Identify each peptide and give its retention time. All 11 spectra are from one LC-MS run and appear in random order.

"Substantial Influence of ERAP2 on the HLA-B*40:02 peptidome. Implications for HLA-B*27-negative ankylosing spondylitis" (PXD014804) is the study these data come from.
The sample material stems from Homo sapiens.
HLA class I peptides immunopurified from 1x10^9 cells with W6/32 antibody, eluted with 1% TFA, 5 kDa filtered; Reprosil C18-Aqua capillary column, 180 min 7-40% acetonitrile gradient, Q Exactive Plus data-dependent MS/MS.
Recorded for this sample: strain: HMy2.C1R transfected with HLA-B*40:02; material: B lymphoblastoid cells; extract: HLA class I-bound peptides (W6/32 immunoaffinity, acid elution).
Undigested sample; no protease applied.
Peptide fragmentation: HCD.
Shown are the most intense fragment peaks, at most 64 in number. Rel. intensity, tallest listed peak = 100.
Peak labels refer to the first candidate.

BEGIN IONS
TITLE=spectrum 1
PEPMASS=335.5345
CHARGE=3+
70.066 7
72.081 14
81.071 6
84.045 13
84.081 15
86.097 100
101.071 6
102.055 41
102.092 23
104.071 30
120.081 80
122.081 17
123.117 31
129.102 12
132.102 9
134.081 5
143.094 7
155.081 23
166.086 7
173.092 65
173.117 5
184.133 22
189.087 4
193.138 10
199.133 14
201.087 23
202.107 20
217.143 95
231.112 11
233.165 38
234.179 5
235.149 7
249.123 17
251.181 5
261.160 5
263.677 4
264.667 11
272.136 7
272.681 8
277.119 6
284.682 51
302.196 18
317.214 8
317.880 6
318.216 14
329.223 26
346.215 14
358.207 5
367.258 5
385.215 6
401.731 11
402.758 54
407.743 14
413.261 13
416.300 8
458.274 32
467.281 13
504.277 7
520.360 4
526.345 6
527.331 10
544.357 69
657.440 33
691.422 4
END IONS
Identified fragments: 132.102 is y1, 416.300 is y3, 544.357 is y4, 272.681 is y4²⁺, 657.440 is y5, 329.223 is y5²⁺, 402.758 is y6²⁺, 467.281 is y7²⁺, 201.087 is b2, 526.345 is y4-H2O, 527.331 is y4-NH3, 458.274 is y7-H2O²⁺, 173.092 is a2, 233.165 is int. FL-CO, 249.123 is int. EF-CO, 261.160 is int. FL, 277.119 is int. EF, 413.261 is int. QRK, 84.045 is E-H2O immonium, 84.081 is K-NH3 immonium, 86.097 is L/I immonium, 101.071 is Q immonium, 102.055 is E immonium, 120.081 is F immonium
Call: AEFLQRKL (0.98)
Recorded at 48.9 min

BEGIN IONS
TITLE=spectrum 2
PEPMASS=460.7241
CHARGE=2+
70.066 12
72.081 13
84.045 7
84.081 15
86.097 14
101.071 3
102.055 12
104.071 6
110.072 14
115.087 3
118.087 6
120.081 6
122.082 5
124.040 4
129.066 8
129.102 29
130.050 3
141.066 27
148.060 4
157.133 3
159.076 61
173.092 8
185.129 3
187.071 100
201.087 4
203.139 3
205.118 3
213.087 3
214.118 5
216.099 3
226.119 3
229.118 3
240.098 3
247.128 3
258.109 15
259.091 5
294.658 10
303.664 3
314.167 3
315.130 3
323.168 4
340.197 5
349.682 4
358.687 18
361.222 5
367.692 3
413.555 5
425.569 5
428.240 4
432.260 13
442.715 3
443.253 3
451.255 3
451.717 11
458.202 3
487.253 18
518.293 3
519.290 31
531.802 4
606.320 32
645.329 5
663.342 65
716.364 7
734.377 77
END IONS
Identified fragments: 118.087 is y1, 205.118 is y2, 361.222 is y3, 432.260 is y4, 519.290 is y5, 606.320 is y6, 303.664 is y6²⁺, 663.342 is y7, 734.377 is y8, 367.692 is y8²⁺, 187.071 is b2, 258.109 is b3, 315.130 is b4, 294.658 is y6-H2O²⁺, 645.329 is y7-H2O, 323.168 is y7-H2O²⁺, 716.364 is y8-H2O, 358.687 is y8-H2O²⁺, 240.098 is b3-H2O, 159.076 is a2, 451.717 is p-H2O²⁺, 101.071 is int. AG-CO, 129.066 is int. AG, 173.092 is int. EA-CO, 201.087 is int. EA, 216.099 is int. AGS, 72.081 is V immonium, 84.045 is E-H2O immonium, 102.055 is E immonium
Call: GEAGSSARSV (0.99)
Recorded at 17.2 min

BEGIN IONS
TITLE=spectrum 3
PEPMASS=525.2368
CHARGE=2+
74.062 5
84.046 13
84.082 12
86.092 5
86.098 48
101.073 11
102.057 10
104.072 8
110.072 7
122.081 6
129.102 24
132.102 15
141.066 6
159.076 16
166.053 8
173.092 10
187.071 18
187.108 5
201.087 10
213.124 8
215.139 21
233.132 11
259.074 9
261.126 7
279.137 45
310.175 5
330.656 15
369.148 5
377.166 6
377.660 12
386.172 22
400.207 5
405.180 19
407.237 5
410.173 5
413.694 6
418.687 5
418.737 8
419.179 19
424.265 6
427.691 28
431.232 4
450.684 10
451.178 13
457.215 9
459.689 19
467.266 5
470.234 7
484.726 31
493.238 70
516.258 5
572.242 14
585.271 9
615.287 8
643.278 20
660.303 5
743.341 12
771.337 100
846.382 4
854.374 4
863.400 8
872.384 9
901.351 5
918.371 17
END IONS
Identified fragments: 132.102 is y1, 279.137 is y2, 863.400 is y7, 187.071 is b2, 457.215 is b4, 572.242 is b5, 643.278 is b6, 771.337 is b7, 386.172 is b7²⁺, 918.371 is b8, 459.689 is b8²⁺, 215.139 is y2-CH4SO, 261.126 is y2-H2O, 846.382 is y7-NH3, 377.166 is b7-H2O²⁺, 377.660 is b7-NH3²⁺, 854.374 is b8-CH4SO, 901.351 is b8-NH3, 450.684 is b8-H2O²⁺, 451.178 is b8-NH3²⁺, 159.076 is a2, 615.287 is a6, 743.341 is a7, 493.238 is p-CH4SO²⁺, 86.098 is L/I immonium
Call: GENRDAQM(+15.99)L (0.99)
Recorded at 26.9 min

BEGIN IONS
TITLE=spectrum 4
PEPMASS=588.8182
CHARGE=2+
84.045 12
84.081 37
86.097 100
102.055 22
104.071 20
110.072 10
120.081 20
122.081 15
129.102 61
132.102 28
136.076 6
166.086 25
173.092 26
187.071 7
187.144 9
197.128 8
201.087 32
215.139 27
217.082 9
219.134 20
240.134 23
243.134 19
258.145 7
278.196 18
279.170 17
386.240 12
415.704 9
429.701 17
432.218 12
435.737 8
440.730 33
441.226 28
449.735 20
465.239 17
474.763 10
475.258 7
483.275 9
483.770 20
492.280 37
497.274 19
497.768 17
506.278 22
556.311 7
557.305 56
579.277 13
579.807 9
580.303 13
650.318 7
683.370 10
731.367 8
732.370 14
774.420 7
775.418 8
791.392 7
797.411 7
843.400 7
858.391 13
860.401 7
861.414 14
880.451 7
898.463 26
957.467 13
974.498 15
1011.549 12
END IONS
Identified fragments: 166.086 is y1, 279.170 is y2, 791.392 is y7, 258.145 is b2, 386.240 is b3, 683.370 is b6, 797.411 is b7, 898.463 is b8, 449.735 is b8²⁺, 1011.549 is b9, 506.278 is b9²⁺, 240.134 is b2-H2O, 880.451 is b8-H2O, 440.730 is b8-H2O²⁺, 441.226 is b8-NH3²⁺, 497.274 is b9-H2O²⁺, 497.768 is b9-NH3²⁺, 579.807 is p-H2O²⁺, 580.303 is p-NH3²⁺, 84.045 is E-H2O immonium, 84.081 is K-NH3 immonium, 86.097 is L/I immonium, 102.055 is E immonium, 120.081 is F immonium
Call: KEKPAENTLF (0.99)
Recorded at 44.3 min

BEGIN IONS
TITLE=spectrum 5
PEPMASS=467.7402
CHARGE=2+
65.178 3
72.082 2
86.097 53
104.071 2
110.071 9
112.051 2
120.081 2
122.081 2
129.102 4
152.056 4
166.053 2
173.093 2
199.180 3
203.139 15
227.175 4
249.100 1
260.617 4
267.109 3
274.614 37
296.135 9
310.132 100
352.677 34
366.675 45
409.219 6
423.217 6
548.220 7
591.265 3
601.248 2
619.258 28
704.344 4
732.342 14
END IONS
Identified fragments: 203.139 is y2, 267.109 is b2, 548.220 is b5, 274.614 is b5²⁺, 619.258 is b6, 310.132 is b6²⁺, 732.342 is b7, 366.675 is b7²⁺, 423.217 is b8²⁺, 249.100 is b2-H2O, 601.248 is b6-H2O, 591.265 is a6, 704.344 is a7, 199.180 is int. II-CO, 227.175 is int. II, 86.097 is L/I immonium, 110.071 is H immonium
Call: HESGHAIIA (0.99)
Recorded at 25.5 min

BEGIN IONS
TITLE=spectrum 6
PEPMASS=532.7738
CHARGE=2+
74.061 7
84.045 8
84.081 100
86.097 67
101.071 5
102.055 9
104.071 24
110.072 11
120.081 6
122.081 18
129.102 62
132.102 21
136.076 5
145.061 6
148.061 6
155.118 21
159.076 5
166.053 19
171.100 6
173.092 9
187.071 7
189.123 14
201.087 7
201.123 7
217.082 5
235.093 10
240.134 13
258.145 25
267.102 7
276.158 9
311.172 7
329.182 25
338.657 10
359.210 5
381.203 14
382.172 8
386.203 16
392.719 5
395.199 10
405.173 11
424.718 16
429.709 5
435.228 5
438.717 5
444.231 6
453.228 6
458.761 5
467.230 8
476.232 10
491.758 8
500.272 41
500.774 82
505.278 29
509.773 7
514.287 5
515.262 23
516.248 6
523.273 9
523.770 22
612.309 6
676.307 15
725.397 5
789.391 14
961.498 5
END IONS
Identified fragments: 132.102 is y1, 189.123 is y2, 276.158 is y3, 676.307 is b5, 338.657 is b5²⁺, 789.391 is b6, 395.199 is b6²⁺, 438.717 is b7²⁺, 467.230 is b8²⁺, 258.145 is y3-H2O, 612.309 is b5-CH4SO, 725.397 is b6-CH4SO, 429.709 is b7-H2O²⁺, 500.774 is p-CH4SO²⁺, 523.770 is p-H2O²⁺, 84.045 is E-H2O immonium, 84.081 is K-NH3 immonium, 86.097 is L/I immonium, 102.055 is E immonium
Call: REKM(+15.99)DISGL (0.95)
Recorded at 35.0 min

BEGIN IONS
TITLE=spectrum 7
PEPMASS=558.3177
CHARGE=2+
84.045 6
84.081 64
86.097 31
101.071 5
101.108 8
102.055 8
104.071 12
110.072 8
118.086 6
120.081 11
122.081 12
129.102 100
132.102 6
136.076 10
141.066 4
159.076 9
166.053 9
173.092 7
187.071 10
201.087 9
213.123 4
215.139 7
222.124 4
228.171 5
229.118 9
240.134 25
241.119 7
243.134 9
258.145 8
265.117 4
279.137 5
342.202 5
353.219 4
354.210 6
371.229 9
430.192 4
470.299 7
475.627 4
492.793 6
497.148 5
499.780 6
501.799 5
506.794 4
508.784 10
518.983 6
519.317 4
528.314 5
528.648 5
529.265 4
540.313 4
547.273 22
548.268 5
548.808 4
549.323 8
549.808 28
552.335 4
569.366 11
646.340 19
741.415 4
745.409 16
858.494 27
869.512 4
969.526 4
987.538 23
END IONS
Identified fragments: 118.086 is y1, 547.273 is y5, 646.340 is y6, 745.409 is y7, 858.494 is y8, 987.538 is y9, 258.145 is b2, 371.229 is b3, 470.299 is b4, 569.366 is b5, 869.512 is b8, 499.780 is b9²⁺, 229.118 is y2-H2O, 529.265 is y5-H2O, 969.526 is y9-H2O, 240.134 is b2-H2O, 241.119 is b2-NH3, 353.219 is b3-H2O, 552.335 is b5-NH3, 101.108 is a1, 549.808 is p-NH3²⁺, 215.139 is int. EI-CO, 228.171 is int. VK, 243.134 is int. EI, 342.202 is int. EIV, 430.192 is int. KGDE, 84.045 is E-H2O immonium, 84.081 is K-NH3 immonium, 86.097 is L/I immonium, 102.055 is E immonium
Call: KEIVVKGDEV (0.99)
Recorded at 35.6 min

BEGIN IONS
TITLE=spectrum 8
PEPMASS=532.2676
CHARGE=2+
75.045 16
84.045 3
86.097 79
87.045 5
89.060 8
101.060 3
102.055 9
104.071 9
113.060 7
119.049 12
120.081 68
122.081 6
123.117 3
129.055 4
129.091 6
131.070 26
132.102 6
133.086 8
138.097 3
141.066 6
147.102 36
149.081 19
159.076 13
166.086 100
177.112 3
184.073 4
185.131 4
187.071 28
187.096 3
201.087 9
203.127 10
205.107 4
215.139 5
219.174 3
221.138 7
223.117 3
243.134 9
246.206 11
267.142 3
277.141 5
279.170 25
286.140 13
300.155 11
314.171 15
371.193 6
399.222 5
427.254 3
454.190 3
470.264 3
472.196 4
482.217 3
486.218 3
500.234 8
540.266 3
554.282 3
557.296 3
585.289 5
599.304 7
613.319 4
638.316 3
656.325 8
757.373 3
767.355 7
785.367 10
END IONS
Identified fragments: 166.086 is y1, 279.170 is y2, 187.071 is b2, 286.140 is b3, 585.289 is b6, 656.325 is b7, 785.367 is b8, 454.190 is b5-H2O, 638.316 is b7-H2O, 767.355 is b8-H2O, 159.076 is a2, 557.296 is a6, 757.373 is a8, 201.087 is int. AE, 215.139 is int. EL-CO, 243.134 is int. EL, 300.155 is int. GEL, 314.171 is int. ELA, 371.193 is int. GELA, 399.222 is int. VGEL, 427.254 is int. LAEL, 84.045 is E-H2O immonium, 86.097 is L/I immonium, 102.055 is E immonium, 120.081 is F immonium
Call: GEVGELAELF (0.99)
Recorded at 106.4 min

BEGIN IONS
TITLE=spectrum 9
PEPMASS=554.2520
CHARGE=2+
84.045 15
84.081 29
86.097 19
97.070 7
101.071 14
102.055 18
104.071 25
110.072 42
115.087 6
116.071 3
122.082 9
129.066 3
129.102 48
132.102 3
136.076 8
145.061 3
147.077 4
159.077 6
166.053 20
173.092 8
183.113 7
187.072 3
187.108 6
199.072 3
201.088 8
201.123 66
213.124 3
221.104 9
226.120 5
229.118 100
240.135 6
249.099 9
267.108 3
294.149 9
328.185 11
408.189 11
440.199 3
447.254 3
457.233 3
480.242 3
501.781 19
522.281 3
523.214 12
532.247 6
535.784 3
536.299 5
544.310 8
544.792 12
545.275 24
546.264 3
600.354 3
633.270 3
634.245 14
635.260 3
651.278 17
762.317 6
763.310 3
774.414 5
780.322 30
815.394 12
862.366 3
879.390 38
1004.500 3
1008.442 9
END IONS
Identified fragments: 166.053 is y1, 294.149 is y2, 408.189 is y3, 523.214 is y4, 651.278 is y5, 780.322 is y6, 879.390 is y7, 440.199 is y7²⁺, 1008.442 is y8, 229.118 is b2, 328.185 is b3, 457.233 is b4, 633.270 is y5-H2O, 634.245 is y5-NH3, 762.317 is y6-H2O, 815.394 is y7-CH4SO, 862.366 is y7-NH3, 201.123 is a2, 84.045 is E-H2O immonium, 84.081 is K-NH3 immonium, 101.071 is Q immonium, 102.055 is E immonium
Call: VEVEQDNKM(+15.99) (0.99)
Recorded at 19.5 min

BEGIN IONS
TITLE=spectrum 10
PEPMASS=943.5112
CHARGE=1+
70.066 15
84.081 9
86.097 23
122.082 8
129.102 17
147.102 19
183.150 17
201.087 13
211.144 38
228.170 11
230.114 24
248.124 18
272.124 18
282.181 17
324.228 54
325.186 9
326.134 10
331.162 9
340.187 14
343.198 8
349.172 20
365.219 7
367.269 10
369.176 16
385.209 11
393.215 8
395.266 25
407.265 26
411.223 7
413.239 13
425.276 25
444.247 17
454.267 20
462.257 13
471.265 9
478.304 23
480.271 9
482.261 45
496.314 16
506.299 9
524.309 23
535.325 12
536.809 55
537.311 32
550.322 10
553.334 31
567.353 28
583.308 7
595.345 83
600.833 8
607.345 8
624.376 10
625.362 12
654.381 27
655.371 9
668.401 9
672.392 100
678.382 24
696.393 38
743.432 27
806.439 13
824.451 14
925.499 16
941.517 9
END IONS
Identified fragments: 248.124 is y2, 349.172 is y3, 462.257 is y4, 672.392 is y6, 743.432 is y7, 201.087 is b2, 272.124 is b3, 369.176 is b4, 482.261 is b5, 595.345 is b6, 696.393 is b7, 824.451 is b8, 230.114 is y2-H2O, 331.162 is y3-H2O, 444.247 is y4-H2O, 654.381 is y6-H2O, 655.371 is y6-NH3, 678.382 is b7-H2O, 806.439 is b8-H2O, 454.267 is a5, 567.353 is a6, 668.401 is a7, 925.499 is p-H2O, 183.150 is int. PL-CO, 211.144 is int. PL, 282.181 is int. APL, 324.228 is int. PLL, 325.186 is int. LTQ-H2O, 343.198 is int. LTQ, 395.266 is int. APLL, 411.223 is int. EAPL, 425.276 is int. PLLT, 553.334 is int. PLLTQ, 70.066 is P immonium, 86.097 is L/I immonium
Call: AEAPLLTQT (0.99)
Recorded at 57.6 min

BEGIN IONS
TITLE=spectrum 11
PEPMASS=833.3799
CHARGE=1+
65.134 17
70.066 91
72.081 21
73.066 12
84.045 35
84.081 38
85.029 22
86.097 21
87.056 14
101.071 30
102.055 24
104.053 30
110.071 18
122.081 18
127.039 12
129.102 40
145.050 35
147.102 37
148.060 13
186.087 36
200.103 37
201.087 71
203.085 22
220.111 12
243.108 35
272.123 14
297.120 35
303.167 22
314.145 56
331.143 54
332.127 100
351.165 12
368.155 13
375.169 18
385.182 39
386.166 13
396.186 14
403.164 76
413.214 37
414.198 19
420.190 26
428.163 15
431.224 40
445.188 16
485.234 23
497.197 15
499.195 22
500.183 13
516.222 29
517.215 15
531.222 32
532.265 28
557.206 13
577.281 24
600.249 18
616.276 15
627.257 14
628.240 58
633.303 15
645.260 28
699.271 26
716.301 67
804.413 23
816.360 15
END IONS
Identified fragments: 303.167 is y3, 431.224 is y4, 633.303 is y6, 201.087 is b2, 332.127 is b3, 403.164 is b4, 531.222 is b5, 645.260 is b6, 716.301 is b7, 413.214 is y4-H2O, 414.198 is y4-NH3, 485.234 is y5-NH3, 616.276 is y6-NH3, 627.257 is b6-H2O, 628.240 is b6-NH3, 699.271 is b7-NH3, 375.169 is a4, 816.360 is p-NH3, 314.145 is int. AQN, 331.143 is int. MAQ, 385.182 is int. AQNA, 445.188 is int. MAQN, 72.081 is V immonium, 84.045 is E-H2O immonium, 87.056 is N immonium, 101.071 is Q immonium, 102.055 is E immonium, 104.053 is M immonium
Call: AEMAQNAV (0.99)
Recorded at 34.7 min